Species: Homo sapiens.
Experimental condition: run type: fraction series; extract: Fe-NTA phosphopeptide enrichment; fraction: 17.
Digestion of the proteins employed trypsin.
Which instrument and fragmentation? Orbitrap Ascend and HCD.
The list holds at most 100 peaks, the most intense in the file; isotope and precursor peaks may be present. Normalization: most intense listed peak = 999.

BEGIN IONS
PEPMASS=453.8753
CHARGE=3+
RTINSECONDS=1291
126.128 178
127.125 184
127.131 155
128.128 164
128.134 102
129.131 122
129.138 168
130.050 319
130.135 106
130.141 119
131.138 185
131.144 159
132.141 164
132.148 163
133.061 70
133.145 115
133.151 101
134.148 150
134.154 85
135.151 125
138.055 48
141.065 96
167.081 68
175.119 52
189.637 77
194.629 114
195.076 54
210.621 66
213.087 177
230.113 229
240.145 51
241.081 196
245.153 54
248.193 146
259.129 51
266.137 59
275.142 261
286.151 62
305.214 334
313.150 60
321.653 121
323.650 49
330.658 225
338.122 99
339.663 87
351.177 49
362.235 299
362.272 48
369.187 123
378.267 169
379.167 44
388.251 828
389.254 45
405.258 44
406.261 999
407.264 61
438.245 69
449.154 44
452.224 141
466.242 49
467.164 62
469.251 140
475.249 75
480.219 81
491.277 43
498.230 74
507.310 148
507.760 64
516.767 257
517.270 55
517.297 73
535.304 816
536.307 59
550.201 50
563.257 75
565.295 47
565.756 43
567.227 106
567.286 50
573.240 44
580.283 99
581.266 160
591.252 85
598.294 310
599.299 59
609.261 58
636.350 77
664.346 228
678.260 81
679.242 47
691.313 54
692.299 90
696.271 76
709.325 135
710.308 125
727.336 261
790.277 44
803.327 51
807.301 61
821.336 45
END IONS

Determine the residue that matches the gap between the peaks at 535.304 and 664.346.
The difference is 129.042, which corresponds to glutamate (E), residue mass 129.043.

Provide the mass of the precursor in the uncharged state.
It is 1358.604 Da, since (m/z − 1.00728) × 3 gives that value.

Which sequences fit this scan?
(+304.21)-TEEERT(+79.97)PN (0.99)

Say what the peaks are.
reporter ion	126.128
reporter ion	127.125
reporter ion	127.131
reporter ion	128.128
reporter ion	128.134
reporter ion	129.131
reporter ion	129.138
reporter ion	130.135
reporter ion	130.141
reporter ion	131.138
reporter ion	131.144
reporter ion	132.141
reporter ion	132.148
reporter ion	133.145
reporter ion	133.151
reporter ion	134.148
reporter ion	134.154
reporter ion	135.151
y2-17	213.087
y2	230.113
int ER	286.151
intact tag	305.214
y3-98	313.150
int RT(+79.97)	338.122
a1	378.267
b1	406.261
b1+i	407.264
int ERT(+79.97)-18	449.154
b5-18(2+)	466.242
int ERT(+79.97)	467.164
y4-98	469.251
b5(2+)	475.249
a2	507.310
b6-98(2+)	516.767
b6-98(2+)+i	517.270
b2-18	517.297
b2	535.304
b2+i	536.307
y4-17	550.201
b7-98(2+)	565.295
b6(2+)	565.756
y4	567.227
y5-98	598.294
y5-98+i	599.299
a3	636.350
b3	664.346
y5-18	678.260
y5-17	679.242
y5	696.271
y6-98	727.336
y6-18	807.301

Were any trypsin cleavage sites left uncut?
missed=1; after R5.

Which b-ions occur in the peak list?
b1, b2, b3, b5 and b6.

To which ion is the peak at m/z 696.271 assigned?
Identity of m/z 696.271: y5 - the last 5 residues (ERTPN), charge 1+.

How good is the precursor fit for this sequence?
Calculation gives m/z 453.8753, hence an error of +0.1 ppm.